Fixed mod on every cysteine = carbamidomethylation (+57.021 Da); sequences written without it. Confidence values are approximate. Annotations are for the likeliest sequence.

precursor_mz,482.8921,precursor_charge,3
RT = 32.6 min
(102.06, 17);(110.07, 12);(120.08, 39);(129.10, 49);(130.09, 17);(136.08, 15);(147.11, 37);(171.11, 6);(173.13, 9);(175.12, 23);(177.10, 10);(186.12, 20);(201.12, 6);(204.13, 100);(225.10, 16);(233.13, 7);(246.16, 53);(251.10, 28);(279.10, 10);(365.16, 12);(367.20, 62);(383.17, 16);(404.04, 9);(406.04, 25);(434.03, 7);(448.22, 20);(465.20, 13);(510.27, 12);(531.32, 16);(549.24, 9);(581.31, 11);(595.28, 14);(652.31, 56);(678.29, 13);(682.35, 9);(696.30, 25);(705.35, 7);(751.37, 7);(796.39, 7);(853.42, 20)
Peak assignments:
175.12	y1 +R
246.16	y2 +A
448.22	y4 +SD
595.28	y5 +F
652.31	y6 +G
751.37	y7 +V
225.10	b2 +SH
383.17	b4 +SA
696.30	b7 +PSE
365.16	b4-H2O
549.24	b6-H2O
678.29	b7-H2O
102.06	E immonium
110.07	H immonium
120.08	F immonium
Best match: SHSAPSEVGFSDAR
Est. probability: 0.99
Modified residues: none
Theoretical neutral mass: 1445.6535 Da
Matched intensity: 39%
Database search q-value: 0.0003
Protein: Leucine zipper protein 1 (LUZP1, Q86V48)
Protein positions: 903-916
Order not shown by the fragments: S1-H2, S3-A4, P5-E7, S11-D12
Probably co-isolated: IGNTAFSTR, 2+, precursor 483.75. Ions: b2 171.11, y4 510.27, y5 581.31, y6 682.35, y7 796.39, y8 853.42

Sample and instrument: The sample analysed here came from Homo sapiens. The digesting enzyme was trypsin. Fragmented by HCD.